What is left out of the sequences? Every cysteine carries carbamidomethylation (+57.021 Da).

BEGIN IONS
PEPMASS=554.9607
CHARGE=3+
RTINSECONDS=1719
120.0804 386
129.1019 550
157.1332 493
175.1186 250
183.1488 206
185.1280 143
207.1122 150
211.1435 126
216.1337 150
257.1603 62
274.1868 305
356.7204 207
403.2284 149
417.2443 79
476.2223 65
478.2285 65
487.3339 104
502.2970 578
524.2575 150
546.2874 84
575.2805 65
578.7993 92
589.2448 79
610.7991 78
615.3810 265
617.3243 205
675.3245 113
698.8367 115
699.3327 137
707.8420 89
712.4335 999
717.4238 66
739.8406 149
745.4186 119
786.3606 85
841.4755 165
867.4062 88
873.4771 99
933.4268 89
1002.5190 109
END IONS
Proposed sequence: FSKDESKEPIVEVR
P(correct): 0.99
Also possible: none found
Molecular formula: C73H119N19O25
Theoretical neutral mass: 1661.8625 Da
Error: -1.3 ppm
Explained intensity: 56%
Source protein: Neural cell adhesion molecule 1 (NCAM1, P13591)
Location: 779-792
Measured neutral mass: 1661.860 Da
Peak identities: 175.1186 (y1); 274.1868 (y2); 403.2284 (y3); 502.2970 (y4); 615.3810 (y5); 712.4335 (y6); 356.7204 (y6^2+); 841.4755 (y7); 478.2285 (b4); 476.2223 (b8^2+); 257.1603 (y2-NH3); 933.4268 (b8-H2O); 207.1122 (a2); 183.1488 (internal PI-CO); 211.1435 (internal PI); 216.1337 (internal SK); 120.0804 (immonium F)

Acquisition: This one is from Homo sapiens. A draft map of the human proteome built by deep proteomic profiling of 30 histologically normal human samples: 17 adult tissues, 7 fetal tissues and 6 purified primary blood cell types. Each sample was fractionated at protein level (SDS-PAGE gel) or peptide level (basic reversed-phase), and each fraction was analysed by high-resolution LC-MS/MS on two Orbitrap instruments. Fragmentation used: HCD.